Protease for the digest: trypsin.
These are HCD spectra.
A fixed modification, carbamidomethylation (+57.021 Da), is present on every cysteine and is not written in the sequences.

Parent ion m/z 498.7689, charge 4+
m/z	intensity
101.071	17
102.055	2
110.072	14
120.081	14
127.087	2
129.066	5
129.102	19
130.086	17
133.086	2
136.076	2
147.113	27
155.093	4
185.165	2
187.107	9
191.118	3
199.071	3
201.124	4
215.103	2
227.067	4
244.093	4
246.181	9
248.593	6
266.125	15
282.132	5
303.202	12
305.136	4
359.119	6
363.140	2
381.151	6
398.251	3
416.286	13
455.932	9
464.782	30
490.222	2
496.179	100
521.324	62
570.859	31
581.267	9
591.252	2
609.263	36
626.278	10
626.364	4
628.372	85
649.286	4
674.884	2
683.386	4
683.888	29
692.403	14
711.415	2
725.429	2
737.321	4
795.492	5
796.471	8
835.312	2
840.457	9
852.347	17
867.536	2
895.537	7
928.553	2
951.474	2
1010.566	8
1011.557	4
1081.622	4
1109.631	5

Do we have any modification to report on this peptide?
Nope.

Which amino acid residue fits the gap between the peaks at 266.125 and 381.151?
That is a gap of 115.026, so it matches aspartate (D) (residue mass 115.027).

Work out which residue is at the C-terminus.
Lysine, symbol K.

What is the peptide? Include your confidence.
HQDDLQDVIGRAVEIGVK (very strong, 99%)

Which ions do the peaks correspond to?
147.113  y1
246.181  y2
303.202  y3
416.286  y4
928.553  y9
464.782  y9^2
521.324  y10^2
570.859  y11^2
628.372  y12^2
692.403  y13^2
266.125  b2
381.151  b3
496.179  b4
248.593  b4^2
609.263  b5
305.136  b5^2
737.321  b6
852.347  b7
129.102  y1-H2O
130.086  y1-NH3
683.888  y13-NH3^2
363.140  b3-H2O
591.252  b5-H2O
581.267  a5
187.107  DV-CO internal
215.103  DV internal
244.093  QD internal
359.119  QDD internal
398.251  IGRA internal
101.071  imm. Q
102.055  imm. E
110.072  imm. H

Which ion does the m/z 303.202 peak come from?
The ion observed at m/z 303.202 is y3. It represents the last 3 residues (GVK), charge 1+.

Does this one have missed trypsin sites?
Total missed: 1 (after R11).